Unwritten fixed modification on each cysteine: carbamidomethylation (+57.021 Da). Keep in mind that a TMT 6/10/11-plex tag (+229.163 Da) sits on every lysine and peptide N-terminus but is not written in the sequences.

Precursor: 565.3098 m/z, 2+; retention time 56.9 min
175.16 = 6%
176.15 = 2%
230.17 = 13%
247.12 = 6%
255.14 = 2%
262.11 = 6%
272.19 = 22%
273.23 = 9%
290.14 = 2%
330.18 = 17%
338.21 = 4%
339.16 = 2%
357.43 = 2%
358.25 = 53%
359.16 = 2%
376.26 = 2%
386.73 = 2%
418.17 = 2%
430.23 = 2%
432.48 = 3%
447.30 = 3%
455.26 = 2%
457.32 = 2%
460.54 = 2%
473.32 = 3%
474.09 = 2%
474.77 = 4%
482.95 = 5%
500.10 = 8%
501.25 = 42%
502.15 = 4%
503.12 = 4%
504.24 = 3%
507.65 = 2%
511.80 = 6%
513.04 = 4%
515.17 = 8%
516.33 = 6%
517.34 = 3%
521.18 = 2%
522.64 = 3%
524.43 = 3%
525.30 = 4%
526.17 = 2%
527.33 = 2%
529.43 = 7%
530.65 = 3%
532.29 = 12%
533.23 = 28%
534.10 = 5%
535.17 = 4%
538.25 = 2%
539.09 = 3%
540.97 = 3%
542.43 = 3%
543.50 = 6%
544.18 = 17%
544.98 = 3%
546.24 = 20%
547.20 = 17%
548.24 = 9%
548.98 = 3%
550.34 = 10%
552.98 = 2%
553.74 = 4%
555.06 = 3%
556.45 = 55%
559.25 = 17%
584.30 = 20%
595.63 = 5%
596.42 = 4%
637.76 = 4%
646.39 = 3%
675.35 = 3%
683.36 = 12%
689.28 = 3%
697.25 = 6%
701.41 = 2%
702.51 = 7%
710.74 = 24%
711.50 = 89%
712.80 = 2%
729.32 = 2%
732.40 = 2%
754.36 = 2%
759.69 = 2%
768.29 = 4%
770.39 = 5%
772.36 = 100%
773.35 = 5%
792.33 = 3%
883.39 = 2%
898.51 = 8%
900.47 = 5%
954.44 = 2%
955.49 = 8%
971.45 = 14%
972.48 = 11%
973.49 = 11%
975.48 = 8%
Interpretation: QPEVSQGR (confidence 99%)
Explained intensity: 36% | Precursor neutral mass: 1128.605 Da | Peptide ends: one end was not made by the enzyme | Stretches of unproven order: none
Fragment ions:
| m/z | ion |
|---|---|
| 175.16 | y1 |
| 330.18 | a1 |
| 358.25 | b1 |
| 359.16 | b1 isotope |
| 430.23 | y4-NH3 |
| 447.30 | y4 |
| 455.26 | b2 |
| 546.24 | y5 |
| 556.45 | prec-H2O²⁺ |
| 584.30 | b3 |
| 675.35 | y6 |
| 683.36 | b4 |
| 754.36 | y7-H2O |
| 770.39 | b5 |
| 772.36 | y7 |
| 773.35 | y7 isotope |
| 898.51 | b6 |
| 955.49 | b7 |

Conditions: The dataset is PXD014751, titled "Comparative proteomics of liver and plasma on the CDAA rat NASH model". The biological source of the sample is Rattus norvegicus. Sample details: strain: Han Wistar (RjHan:WI); time: 12 weeks on diet; diet: CDAA and CSAA animals mixed in one TMT plex. For digestion, trypsin was used. Instrument = Orbitrap Fusion Lumos; fragmentation = CID. Low-resolution MS/MS; allow 0.5 m/z on fragment masses.